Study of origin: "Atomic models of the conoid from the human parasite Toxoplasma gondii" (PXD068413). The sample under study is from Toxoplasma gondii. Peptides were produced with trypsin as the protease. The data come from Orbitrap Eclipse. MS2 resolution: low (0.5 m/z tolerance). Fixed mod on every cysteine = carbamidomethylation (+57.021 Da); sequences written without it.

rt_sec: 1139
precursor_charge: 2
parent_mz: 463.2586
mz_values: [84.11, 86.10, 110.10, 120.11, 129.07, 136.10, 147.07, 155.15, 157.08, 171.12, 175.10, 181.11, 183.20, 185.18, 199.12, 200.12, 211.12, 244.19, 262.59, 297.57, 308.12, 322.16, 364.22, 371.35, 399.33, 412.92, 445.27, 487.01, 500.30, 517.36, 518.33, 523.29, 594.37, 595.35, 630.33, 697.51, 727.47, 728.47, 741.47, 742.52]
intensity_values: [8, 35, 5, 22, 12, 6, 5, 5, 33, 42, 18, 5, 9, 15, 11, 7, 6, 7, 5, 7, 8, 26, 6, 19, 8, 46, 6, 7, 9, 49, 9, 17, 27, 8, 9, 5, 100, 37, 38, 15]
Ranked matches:
1. TPPLPSSAR (0.99)
PTMs: none
Calculated monoisotopic mass: 924.5029 Da
Organism: Toxoplasma gondii
Residues the ladder does not order: P5-A8
Peak assignments:
175.10 → y1
517.36 → y5
630.33 → y6
727.47 → y7
364.22 → y7^2
412.92 → y8^2
199.12 → b2
157.08 → y1-18
500.30 → y5-17
181.11 → b2-18
171.12 → a2
86.10 → imm. L/I
518.33 → y5 iso1
728.47 → y7 iso1